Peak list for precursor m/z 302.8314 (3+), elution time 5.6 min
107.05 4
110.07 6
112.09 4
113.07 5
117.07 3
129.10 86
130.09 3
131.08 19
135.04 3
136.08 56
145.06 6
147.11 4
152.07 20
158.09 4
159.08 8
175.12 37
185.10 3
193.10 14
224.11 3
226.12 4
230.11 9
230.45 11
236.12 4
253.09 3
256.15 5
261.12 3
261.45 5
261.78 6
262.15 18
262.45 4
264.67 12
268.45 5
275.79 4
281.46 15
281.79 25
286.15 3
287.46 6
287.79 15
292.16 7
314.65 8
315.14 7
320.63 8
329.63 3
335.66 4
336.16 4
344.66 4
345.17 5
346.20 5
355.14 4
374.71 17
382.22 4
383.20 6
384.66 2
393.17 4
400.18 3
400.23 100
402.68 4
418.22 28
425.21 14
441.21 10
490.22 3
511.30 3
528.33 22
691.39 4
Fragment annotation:
ion	m/z
y1 +R	175.12
y3 +PQ	400.23
y4 +K	528.33
y4^2	264.67
y5 +Y	691.39
y5^2	346.20
y6^2 +G	374.71
y7^2 +S	418.22
b2 +AS	159.08
y1-17	158.09
y2-17	286.15
y3-18	382.22
y3-17	383.20
y4-17	511.30
y4-17^2	256.15
b5-17	490.22
a2	131.08
internal-SG-28	117.07
internal-SG	145.06
internal-PQ	226.12
internal-YK	292.16
imm. R-17	112.09
imm. Y	136.08
Ranked matches:
  ASGYKPQR	99%
Modifications: none; Calculated mass: 905.4719 Da; Bond coverage: 6 of 7; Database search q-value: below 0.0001; Organism: Marchantia polymorpha; Measured neutral mass: 905.472 Da; Order not fixed by the main ion series: P6-Q7

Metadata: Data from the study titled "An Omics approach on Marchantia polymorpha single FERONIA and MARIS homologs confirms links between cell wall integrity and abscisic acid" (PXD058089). Organism(s): Marchantia polymorpha. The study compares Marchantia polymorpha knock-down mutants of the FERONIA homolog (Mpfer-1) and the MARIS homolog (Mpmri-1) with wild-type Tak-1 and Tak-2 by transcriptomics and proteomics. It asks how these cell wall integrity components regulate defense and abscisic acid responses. Recorded for this sample: run type: fraction series; material: thallus with rhizoids; pooled conditions: Tak-1, Tak-2, Mpfer-1, Mpmri-1; extract: strong cation exchange fractionation; fraction: SCX fraction 8. Proteins were subjected to digestion with trypsin. Instrument = Q Exactive Plus; fragmentation = HCD.